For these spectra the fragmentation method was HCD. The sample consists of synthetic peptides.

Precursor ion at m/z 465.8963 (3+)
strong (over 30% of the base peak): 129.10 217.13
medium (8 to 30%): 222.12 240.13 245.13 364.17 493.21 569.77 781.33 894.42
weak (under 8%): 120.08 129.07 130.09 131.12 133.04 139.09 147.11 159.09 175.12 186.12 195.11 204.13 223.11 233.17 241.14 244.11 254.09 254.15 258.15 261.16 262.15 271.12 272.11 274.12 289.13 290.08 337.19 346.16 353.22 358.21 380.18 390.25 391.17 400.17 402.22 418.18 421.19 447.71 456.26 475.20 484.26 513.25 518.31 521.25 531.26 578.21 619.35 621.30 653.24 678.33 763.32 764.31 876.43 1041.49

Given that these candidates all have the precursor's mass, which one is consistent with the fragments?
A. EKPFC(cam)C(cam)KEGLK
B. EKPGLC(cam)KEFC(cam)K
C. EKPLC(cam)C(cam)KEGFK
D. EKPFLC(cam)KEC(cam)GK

Candidate D: EKPFLC(cam)KEC(cam)GK. A count of matched b and y ions gives 7 for A, 5 for B, 5 for C and 13 for D.

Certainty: confident
Fragment ions: imm F = 120.08, y1-H2O = 129.10, y1-NH3 = 130.09, imm C(cam) = 133.04, y1 = 147.11, y2-H2O = 186.12, y2 = 204.13, b2-H2O = 240.13, b2 = 258.15, b3-H2O = 337.19, y3-H2O = 346.16, internal PFL = 358.21, y3 = 364.17, y9+++ = 380.18, y6++ = 391.17, internal C(cam)KE-H2O = 400.17, internal LC(cam)K = 402.22, internal C(cam)KE = 418.18, internal FLC(cam) = 421.19, y7++ = 447.71, y4-H2O = 475.20, b4-H2O = 484.26, y4 = 493.21, y8++ = 521.25, internal LC(cam)KE = 531.26, y9++ = 569.77, internal C(cam)KEC(cam) = 578.21, y5 = 621.30, y6-H2O = 763.32, y6-NH3 = 764.31, y6 = 781.33, y7 = 894.42, y8 = 1041.49